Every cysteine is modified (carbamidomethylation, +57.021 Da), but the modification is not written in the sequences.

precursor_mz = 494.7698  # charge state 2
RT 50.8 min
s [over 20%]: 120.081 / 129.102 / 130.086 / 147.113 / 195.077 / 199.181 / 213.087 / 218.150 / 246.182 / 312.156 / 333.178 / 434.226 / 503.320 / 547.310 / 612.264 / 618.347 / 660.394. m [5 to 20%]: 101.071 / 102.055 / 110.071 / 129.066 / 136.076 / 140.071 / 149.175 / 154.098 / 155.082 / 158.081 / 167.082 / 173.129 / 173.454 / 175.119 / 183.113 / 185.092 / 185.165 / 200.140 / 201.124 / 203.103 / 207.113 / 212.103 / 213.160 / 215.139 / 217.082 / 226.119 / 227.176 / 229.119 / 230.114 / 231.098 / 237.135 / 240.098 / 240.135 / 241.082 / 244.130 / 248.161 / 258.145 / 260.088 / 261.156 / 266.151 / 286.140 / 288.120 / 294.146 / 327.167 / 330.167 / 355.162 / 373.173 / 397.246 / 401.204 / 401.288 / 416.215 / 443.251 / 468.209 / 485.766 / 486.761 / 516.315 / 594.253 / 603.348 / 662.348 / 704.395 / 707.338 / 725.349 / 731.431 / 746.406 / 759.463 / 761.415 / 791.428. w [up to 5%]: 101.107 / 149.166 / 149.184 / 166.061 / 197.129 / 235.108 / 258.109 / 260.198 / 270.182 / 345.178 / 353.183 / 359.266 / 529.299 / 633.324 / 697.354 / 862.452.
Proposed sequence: QELDGSIVK (very strong)
Elemental formula: C42H73N11O16
Precursor mass error: +1.4 ppm
Protein match: DNA-directed RNA polymerase subunit beta (rpoB, Q8RHI6)
Location: 248-256
Observed mass: 987.525 Da
Residues the ladder does not order: Q1-E2, G5-S6
Identified fragments: 101.07 = a1, 101.11 = imm K, 102.06 = imm E, 129.10 = y1-H2O, 130.09 = y1-NH3, 147.11 = y1, 215.14 = y4-NH3^2+, 230.11 = a2, 240.10 = b2-H2O, 240.14 = internal GSI-H2O, 241.08 = b2-NH3, 246.18 = y2, 258.11 = b2, 258.15 = internal GSI, 260.09 = internal DGS, 286.14 = internal LDG, 353.18 = b3-H2O, 359.27 = y3, 373.17 = internal LDGS, 468.21 = b4-H2O, 485.77 = prec-H2O^2+, 503.32 = y5, 612.26 = b6-H2O, 618.35 = y6, 725.35 = b7-H2O, 731.43 = y7
Apparently also in the isolation window: QASTSDLLR [z=2] - 175.12 = y1, 401.29 = y3, 516.32 = y4, 603.35 = y5, 704.40 = y6, 791.43 = y7

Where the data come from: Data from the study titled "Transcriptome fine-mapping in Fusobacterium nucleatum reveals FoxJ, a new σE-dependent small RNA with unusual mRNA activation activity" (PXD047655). The sample was obtained from Fusobacterium nucleatum subsp. nucleatum ATCC 23726. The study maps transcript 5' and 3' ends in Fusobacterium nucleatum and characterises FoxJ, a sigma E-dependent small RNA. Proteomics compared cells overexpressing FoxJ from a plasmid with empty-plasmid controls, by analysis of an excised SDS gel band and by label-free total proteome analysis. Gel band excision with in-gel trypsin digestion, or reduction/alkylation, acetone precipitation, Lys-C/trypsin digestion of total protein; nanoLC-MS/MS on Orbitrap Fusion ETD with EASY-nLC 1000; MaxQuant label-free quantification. Conditions of this sample: strain: ATCC 23726; material: cells; genome: NZ_CP028109.1. The protease used was trypsin. Measured on Orbitrap Fusion (HCD).